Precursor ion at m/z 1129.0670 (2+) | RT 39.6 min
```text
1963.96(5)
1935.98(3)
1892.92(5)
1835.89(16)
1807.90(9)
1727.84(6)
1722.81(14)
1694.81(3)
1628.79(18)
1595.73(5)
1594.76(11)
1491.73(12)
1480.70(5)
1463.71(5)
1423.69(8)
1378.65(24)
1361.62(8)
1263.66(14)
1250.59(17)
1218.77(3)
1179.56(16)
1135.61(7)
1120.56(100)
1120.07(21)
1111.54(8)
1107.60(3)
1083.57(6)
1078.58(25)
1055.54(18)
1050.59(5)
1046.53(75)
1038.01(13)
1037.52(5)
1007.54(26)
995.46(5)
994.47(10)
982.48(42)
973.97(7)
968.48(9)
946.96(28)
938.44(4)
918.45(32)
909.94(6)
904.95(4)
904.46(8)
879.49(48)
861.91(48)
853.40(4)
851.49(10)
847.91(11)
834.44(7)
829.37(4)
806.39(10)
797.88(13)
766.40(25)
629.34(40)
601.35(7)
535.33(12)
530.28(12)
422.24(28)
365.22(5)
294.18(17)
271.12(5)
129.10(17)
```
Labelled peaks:
y2: 294.18
y3: 365.22
y4: 422.24
y5: 535.33
y9: 994.47
y11: 1179.56
y12: 1250.59
y13: 1378.65
y14: 1491.73
y15: 1628.79
b4: 530.28
b5: 629.34
b6: 766.40
b7: 879.49
b8: 1007.54
b9: 1078.58
b10: 1135.61
b11: 1263.66
b12: 1423.69
b13: 1480.70
b14: 1594.76
b14(2+): 797.88
b15: 1722.81
b15(2+): 861.91
b16: 1835.89
b16(2+): 918.45
b17: 1892.92
b17(2+): 946.96
b18: 1963.96
b18(2+): 982.48
b19(2+): 1046.53
y13-NH3: 1361.62
y15-NH3(2+): 806.39
b2-NH3: 271.12
b15-NH3(2+): 853.40
b16-NH3(2+): 909.94
b17-NH3(2+): 938.44
b18-NH3(2+): 973.97
b19-H2O(2+): 1037.52
b19-NH3(2+): 1038.01
a5: 601.35
a7: 851.49
a9: 1050.59
a16: 1807.90
prec-H2O(2+): 1120.07
prec-NH3(2+): 1120.56
Ranked matches:
1) MREIVHLQAGQC[+57.0215]GNQIGAKF [about even, 50%]
2) MREIVHIQAGQC[+57.0215]GNQIGAKF [about even, 50%]
The sequence fits with Ile and with Leu.
Neutral mass: 2256.119 Da

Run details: The biological source of the sample is Homo sapiens. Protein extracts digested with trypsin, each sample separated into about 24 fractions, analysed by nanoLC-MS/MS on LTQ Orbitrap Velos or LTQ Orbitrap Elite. Fragmentation mode: HCD.